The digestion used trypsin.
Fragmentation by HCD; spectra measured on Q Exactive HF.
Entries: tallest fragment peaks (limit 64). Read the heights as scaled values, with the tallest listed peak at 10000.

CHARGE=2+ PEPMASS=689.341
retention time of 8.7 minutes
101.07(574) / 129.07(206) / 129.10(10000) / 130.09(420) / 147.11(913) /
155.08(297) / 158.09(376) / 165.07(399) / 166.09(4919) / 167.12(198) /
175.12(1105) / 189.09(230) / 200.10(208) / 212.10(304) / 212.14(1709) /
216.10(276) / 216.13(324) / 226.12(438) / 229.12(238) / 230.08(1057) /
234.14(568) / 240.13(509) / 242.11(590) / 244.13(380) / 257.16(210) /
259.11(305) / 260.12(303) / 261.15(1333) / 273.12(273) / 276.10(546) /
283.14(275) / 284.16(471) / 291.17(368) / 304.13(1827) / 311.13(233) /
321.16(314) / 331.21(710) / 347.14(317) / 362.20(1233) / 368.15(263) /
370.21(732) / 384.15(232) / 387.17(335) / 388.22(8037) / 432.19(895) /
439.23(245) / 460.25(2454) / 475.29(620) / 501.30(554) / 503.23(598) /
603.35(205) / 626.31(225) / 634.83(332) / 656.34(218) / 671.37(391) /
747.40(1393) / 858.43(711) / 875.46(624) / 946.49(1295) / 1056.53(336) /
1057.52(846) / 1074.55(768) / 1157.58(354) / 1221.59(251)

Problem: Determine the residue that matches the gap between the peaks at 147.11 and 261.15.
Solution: Observed difference: 114.04. Matching residue: asparagine (N). Residue mass: 114.04.

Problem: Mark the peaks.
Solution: 129.10: a1; 304.13: b2; 747.40: y7; 261.15: y2; 946.49: y9; 362.20: y3; 147.11: y1; 432.19: b3; 1057.52: y10-NH3; 1074.55: y10; 858.43: y8-NH3; 875.46: y8; 475.29: y4; 503.23: b4; 101.07: immonium Q; 276.10: M[Oxidation]Q internal; 240.13: b2-CH4SO; 130.09: y1-NH3; 244.13: y2-NH3; 1157.58: y11-CH4SO; 1056.53: y10-H2O; 347.14: M[Oxidation]QA internal; 216.10: SQ internal; 273.12: QGS internal; 1221.59: y11; 439.23: b4-CH4SO; 200.10: QA internal; 603.35: y5

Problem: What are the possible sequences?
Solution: [Carbamidomethyl]-VM[Oxidation]QAQGSQLTNK, good

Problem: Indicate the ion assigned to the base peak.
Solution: Ion a1 is the peak at m/z 129.10: the first residue (V), charge 1+, minus CO.